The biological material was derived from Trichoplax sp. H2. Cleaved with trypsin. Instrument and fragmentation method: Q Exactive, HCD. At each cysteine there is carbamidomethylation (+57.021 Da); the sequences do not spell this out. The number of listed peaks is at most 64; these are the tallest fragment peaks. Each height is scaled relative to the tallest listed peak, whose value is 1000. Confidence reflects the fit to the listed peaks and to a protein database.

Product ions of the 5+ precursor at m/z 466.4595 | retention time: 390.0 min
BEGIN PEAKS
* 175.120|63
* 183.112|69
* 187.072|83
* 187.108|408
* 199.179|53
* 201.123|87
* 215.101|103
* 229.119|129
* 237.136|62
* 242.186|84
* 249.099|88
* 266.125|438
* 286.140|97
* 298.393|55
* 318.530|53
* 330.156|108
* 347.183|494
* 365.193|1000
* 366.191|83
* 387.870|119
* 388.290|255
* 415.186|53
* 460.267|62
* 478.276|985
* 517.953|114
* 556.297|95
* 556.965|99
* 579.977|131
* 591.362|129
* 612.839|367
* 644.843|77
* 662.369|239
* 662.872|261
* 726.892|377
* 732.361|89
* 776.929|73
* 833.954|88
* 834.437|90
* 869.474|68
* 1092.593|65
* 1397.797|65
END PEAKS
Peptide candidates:
1. HQVLLADVEVHAERVEDLKK, 0.99
Modifications: none
Elemental formula: C102H170N30O32
Error: +0.6 ppm
Intensity explained: 82%
Cleavages seen: 10 of 19
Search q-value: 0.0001
Measured neutral mass: 2327.261 Da
Stretches of unproven order: H1-Q2, H11-D17, L18-K20
Identified fragments:
| m/z | ion |
|---|---|
| 187.072 | int AD |
| 187.108 | int DV-CO |
| 201.123 | int VE-CO |
| 215.101 | int DV |
| 229.119 | int VE |
| 237.136 | int VH |
| 242.186 | int LK |
| 249.099 | b2-NH3 |
| 266.125 | b2 |
| 286.140 | int ADV |
| 347.183 | b3-H2O |
| 365.193 | b3 |
| 388.290 | y3 |
| 415.186 | int ADVE |
| 460.267 | b4-H2O |
| 478.276 | b4 |
| 517.953 | y13³⁺ |
| 556.297 | y14³⁺ |
| 579.977 | y15³⁺ |
| 591.362 | b5 |
| 612.839 | y10²⁺ |
| 662.369 | y11²⁺ |
| 662.872 | y11²⁺ isotope |
| 726.892 | y12²⁺ |